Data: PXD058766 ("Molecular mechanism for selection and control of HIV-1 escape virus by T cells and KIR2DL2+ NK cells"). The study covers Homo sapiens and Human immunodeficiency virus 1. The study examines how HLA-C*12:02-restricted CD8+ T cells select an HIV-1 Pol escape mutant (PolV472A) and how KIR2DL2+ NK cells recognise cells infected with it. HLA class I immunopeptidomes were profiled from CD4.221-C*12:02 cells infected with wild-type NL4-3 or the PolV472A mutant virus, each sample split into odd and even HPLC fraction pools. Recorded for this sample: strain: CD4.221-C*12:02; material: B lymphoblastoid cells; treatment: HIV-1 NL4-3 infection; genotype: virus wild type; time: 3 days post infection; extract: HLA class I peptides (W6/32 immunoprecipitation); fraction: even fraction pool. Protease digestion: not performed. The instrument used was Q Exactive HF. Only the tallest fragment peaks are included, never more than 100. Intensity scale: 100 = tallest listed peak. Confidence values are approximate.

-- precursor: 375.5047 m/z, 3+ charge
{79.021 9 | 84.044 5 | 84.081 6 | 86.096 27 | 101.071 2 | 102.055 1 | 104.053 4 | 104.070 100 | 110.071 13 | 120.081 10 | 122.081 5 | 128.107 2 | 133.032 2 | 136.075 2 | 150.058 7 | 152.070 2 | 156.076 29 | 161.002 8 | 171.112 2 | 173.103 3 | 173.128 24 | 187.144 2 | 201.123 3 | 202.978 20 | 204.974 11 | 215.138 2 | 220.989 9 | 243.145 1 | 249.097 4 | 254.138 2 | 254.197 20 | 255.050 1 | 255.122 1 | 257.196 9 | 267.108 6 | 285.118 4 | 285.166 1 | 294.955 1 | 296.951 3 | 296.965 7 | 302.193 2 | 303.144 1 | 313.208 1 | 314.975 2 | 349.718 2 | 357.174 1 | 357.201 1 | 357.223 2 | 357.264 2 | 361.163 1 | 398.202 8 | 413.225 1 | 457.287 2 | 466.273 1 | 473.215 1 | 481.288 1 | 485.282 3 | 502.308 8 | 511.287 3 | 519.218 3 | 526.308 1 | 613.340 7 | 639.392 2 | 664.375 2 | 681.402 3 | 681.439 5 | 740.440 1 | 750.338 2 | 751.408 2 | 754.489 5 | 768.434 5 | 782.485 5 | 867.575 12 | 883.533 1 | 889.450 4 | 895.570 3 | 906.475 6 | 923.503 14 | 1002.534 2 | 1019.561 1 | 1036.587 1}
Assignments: 303.144 -> y2 +HF | 519.218 -> y4 +SE | 84.044 -> Imm-E-H2O | 84.081 -> Imm-K-NH3 | 102.055 -> Imm-E | 110.071 -> Imm-H | 120.081 -> Imm-F
Assignment: NSKEFSEHF
Confidence: fair
Close rivals: none
Neutral mass: 1123.492 Da